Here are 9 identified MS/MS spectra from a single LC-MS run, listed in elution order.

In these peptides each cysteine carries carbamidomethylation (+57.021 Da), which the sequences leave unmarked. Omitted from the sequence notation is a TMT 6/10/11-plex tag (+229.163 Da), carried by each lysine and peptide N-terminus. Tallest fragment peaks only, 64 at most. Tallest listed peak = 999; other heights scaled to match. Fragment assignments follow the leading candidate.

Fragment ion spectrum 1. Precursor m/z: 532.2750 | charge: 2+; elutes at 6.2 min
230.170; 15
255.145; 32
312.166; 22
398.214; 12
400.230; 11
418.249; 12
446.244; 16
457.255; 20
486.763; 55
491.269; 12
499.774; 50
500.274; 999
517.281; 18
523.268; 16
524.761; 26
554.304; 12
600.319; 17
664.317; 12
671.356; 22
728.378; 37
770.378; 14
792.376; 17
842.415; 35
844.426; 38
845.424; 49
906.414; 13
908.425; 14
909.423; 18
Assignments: precursor-CH4SO²⁺ 500.27; b6-CH4SO 728.38; y2-NH3 255.15; y3-NH3 312.17; b5-CH4SO 671.36; b3 517.28; b4-CH4SO 600.32; b6 792.38; b2 446.24; precursor-H2O²⁺ 523.27; intact tag 230.17; b4 664.32; y6-CH4SO 554.30; a2 418.25; y4 400.23
Best candidate: SEAM(ox)AGPR, probability 90%

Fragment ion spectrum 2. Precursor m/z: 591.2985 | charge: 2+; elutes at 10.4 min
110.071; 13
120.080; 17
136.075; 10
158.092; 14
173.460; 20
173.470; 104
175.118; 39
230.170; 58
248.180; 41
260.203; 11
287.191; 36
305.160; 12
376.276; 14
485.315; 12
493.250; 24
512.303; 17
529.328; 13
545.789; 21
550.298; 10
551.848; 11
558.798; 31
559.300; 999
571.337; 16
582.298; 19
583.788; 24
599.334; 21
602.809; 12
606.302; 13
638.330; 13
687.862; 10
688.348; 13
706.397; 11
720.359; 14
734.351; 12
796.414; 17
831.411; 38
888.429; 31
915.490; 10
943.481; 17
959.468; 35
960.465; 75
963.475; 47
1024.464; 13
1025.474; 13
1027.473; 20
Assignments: precursor-CH4SO²⁺ 559.30; intact tag 230.17; y1 175.12; y9-CH4SO 831.41; b1 287.19; b5 599.33; precursor-H2O²⁺ 582.30; F immonium 120.08; b8-CH4SO 796.41; b4 512.30; b9-CH4SO 943.48; a5 571.34; y1-NH3 158.09; y6-CH4SO 606.30; y2-NH3 305.16
Best candidate: GPGASM(ox)GGFR, probability 90%

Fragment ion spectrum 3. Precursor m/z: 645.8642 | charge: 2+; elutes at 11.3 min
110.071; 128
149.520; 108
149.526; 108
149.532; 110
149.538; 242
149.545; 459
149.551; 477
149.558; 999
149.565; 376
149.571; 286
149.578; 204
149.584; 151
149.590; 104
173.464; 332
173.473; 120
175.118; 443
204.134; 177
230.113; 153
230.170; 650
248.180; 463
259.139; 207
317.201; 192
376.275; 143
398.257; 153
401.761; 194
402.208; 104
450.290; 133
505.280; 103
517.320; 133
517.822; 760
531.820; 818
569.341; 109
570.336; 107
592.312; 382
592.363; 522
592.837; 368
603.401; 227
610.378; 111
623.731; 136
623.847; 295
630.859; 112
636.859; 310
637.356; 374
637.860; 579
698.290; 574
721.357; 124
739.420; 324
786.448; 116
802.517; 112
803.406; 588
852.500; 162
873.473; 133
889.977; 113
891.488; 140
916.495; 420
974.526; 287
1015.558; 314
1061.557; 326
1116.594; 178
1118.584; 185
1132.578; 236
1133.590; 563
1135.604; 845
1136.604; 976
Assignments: intact tag 230.17; b6 803.41; precursor-NH3²⁺+i 637.86; y1 175.12; b7 916.50; b4 592.31; precursor-NH3²⁺ 637.36; b8 1015.56; precursor-H2O²⁺ 636.86; y9 974.53; y2-NH3 259.14; b1 317.20; b9 1116.59; y8 873.47; y7 786.45; b3 505.28
Best candidate: STSSPNLVTR, probability 99%

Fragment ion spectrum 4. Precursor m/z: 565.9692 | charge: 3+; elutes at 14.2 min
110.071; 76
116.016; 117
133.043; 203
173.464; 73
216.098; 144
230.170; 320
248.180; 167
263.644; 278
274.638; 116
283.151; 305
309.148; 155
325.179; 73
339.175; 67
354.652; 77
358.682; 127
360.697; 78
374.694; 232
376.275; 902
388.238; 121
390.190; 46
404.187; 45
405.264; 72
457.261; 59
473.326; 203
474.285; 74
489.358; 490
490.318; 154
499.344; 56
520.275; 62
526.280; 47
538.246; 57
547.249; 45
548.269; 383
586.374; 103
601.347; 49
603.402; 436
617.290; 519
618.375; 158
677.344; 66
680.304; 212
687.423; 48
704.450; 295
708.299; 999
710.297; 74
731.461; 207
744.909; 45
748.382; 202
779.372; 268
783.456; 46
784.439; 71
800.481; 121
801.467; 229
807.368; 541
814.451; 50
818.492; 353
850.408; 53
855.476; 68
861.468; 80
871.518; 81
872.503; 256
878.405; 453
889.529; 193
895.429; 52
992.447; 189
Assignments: b4 708.30; y1 376.28; b5 807.37; y2 489.36; b6 878.41; y3 603.40; b3 548.27; y5 818.49; intact tag 230.17; y4 704.45; a5 779.37; y6-NH3 872.50; y5-NH3 801.47; a4 680.30; C(cam) immonium 133.04; y6 889.53; b7 992.45; int NT 216.10; y5-H2O 800.48; b2 388.24; y3-NH3 586.37; y6-H2O 871.52; a3 520.28; a6 850.41; y4-NH3 687.42
Best candidate: GTCCVANTNLK, probability 99%

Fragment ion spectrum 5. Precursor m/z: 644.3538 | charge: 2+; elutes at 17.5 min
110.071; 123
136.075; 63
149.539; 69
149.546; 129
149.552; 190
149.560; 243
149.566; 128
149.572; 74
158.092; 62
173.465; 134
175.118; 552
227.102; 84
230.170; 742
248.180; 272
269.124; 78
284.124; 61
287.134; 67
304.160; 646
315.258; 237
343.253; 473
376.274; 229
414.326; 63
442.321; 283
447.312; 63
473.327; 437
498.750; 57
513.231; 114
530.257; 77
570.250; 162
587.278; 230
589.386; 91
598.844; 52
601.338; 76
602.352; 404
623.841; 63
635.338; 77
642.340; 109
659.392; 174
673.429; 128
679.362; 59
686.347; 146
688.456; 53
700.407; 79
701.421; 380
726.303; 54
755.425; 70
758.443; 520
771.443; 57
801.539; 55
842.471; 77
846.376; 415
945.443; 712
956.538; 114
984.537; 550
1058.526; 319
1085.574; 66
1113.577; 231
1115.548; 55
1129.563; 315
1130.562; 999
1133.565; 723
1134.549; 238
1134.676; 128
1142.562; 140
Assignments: intact tag 230.17; y8 945.44; y2 304.16; y1 175.12; b7 984.54; b5 758.44; b1 343.25; y7 846.38; b3 602.35; b4 701.42; b2 442.32; a1 315.26; b8 1113.58; y5 587.28; y5-NH3 570.25; y6 686.35; a4 673.43; y4-NH3 513.23; a7 956.54; int PE 227.10; precursor-H2O²⁺ 635.34; y4 530.26; y2-NH3 287.13; a2 414.33; y1-NH3 158.09; int GPE 284.12
Best candidate: LVCVGPEER, probability 90%

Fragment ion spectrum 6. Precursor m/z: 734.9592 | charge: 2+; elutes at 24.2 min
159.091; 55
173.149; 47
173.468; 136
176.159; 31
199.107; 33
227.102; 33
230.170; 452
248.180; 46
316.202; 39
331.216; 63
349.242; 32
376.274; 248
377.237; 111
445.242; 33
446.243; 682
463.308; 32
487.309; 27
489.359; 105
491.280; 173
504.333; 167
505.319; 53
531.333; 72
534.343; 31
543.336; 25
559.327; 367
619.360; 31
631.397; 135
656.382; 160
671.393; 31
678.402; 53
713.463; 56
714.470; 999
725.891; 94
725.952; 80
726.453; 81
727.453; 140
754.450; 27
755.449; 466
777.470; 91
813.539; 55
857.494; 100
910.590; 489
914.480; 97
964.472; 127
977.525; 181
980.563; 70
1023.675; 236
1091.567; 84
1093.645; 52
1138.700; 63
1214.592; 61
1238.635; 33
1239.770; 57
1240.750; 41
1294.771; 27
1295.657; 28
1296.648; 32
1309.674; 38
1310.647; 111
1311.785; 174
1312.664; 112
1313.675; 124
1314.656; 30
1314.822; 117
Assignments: y4 714.47; b2 446.24; y6 910.59; b5 755.45; intact tag 230.17; b3 559.33; y1 376.27; y7 1023.68; b4 656.38; a5 727.45; y2 489.36; precursor-NH3²⁺ 726.45; precursor-H2O²⁺ 725.95; a3 531.33; b7 980.56; b1 331.22; y8 1138.70; y5 813.54; b8 1093.65
Best candidate: TDLPVPQLK, probability 99%
Another precursor seems to contribute: FNPFNDQK/2 at m/z 734.40, with b2 491.28; y2 504.33; y3 619.36; b6 964.47; y6 977.53; y7 1091.57

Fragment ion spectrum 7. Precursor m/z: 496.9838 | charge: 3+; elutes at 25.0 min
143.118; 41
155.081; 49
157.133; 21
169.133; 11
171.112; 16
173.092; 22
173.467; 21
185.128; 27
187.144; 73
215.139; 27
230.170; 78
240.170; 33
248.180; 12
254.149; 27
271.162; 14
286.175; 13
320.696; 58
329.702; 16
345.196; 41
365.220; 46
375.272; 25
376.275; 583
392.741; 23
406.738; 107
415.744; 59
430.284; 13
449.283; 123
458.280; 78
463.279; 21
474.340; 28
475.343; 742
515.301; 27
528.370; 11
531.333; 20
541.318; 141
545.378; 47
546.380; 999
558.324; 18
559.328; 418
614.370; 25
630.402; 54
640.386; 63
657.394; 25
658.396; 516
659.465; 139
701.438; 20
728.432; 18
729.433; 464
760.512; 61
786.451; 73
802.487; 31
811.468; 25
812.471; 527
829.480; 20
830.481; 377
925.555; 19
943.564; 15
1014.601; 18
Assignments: y3 546.38; y2 475.34; y1 376.28; b6-H2O 812.47; b4 658.40; b5 729.43; b3 559.33; b6 830.48; b3-H2O 541.32; y4 659.47; b2 458.28; intact tag 230.17; int LT-CO 187.14; b4-H2O 640.39; y5 760.51; a4 630.40; int AT-H2O 155.08; int VA-CO 143.12; b1 345.20; a6 802.49; int LT 215.14; int IA 185.13; int AT 173.09; int IA-CO 157.13; a3 531.33; a5 701.44; b7-H2O 925.56; b8 1014.60; int VA 171.11; b7 943.56; int ATI 286.18; a2 430.28; y3-H2O 528.37
Best candidate: DLTVATIAVK, probability 99%

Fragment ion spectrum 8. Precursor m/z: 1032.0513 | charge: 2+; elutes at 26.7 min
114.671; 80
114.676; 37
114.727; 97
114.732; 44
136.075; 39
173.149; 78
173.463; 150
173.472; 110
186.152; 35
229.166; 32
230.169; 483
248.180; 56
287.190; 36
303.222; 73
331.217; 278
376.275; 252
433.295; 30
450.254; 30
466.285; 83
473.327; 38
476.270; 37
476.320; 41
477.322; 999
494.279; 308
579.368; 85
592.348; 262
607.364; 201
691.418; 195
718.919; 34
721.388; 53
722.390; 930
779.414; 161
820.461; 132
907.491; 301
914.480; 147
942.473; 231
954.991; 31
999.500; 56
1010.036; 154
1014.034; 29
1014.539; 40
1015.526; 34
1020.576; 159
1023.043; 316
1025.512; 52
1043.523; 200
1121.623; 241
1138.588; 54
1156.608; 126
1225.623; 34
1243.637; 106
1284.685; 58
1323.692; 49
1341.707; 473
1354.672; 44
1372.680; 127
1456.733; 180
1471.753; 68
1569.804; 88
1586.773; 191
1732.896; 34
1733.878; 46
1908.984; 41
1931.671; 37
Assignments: y2 477.32; b4 722.39; intact tag 230.17; y10 1341.71; precursor-H2O²⁺ 1023.04; b2 494.28; y6 907.49; b1 331.22; y3 592.35; y1 376.28; y8 1121.62; b6 942.47; b3 607.36; b7 1043.52; y4 691.42; b12 1586.77; y11 1456.73; b5 779.41; y7 1020.58; a6 914.48; y5 820.46; b10 1372.68; b8 1156.61; b9 1243.64; y12 1569.80; a3 579.37; a2 466.29; a1 303.22; b11 1471.75; y9 1284.69; b8-H2O 1138.59; b7-H2O 1025.51; y10-H2O 1323.69; b10-H2O 1354.67; Y immonium 136.08; b2-H2O 476.27; b9-H2O 1225.62; a7 1015.53
Best candidate: TYLDGYTLSEVDTK, probability 99%

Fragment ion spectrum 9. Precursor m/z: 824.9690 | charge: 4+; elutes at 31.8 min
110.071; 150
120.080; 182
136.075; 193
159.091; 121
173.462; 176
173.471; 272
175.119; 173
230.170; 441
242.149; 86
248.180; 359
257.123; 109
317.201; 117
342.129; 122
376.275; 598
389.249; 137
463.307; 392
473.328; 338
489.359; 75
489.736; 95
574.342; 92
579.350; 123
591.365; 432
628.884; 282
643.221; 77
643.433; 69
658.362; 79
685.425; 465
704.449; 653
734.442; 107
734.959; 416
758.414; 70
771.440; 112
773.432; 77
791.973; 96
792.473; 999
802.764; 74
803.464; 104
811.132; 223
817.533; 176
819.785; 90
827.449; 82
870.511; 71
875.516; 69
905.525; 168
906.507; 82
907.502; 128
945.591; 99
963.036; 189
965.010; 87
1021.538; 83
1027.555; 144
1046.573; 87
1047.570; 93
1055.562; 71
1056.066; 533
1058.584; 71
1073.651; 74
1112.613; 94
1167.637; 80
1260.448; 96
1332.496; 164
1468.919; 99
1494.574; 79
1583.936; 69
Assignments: b10²⁺ 792.47; y4 704.45; y1 376.28; b15²⁺ 1056.07; b8²⁺ 685.43; intact tag 230.17; y3 591.37; b9²⁺ 734.96; y2 463.31; b7²⁺ 628.88; b13²⁺ 963.04; y5 817.53; b12²⁺ 905.53; b14²⁺ 1027.56; b6²⁺ 579.35; int DPE 342.13; int QQ 257.12; y6 945.59; b9 1468.92; b16²⁺ 1112.61; y3-NH3 574.34; int IQ 242.15; b17-H2O²⁺ 1167.64; y7 1073.65; b10 1583.94
Best candidate: LKAEEQVLVDPEDEGIQQILQSK, probability 99%

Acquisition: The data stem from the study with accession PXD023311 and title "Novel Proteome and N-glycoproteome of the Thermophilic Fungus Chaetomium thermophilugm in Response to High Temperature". The sample was prepared from Thermochaetoides thermophila. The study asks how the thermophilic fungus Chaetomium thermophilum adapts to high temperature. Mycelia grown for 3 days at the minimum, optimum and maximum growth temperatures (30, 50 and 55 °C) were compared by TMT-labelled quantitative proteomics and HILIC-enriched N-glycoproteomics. Conditions of this sample: strain: CGMCC 3.17990; material: mycelium; medium: CCM medium; time: 3 days growth; temperature: 30, 50 and 55 °C mixed in one TMT set; fraction: 13. Digestion enzyme: trypsin. Acquisition details: instrument Q Exactive Plus, fragmentation HCD.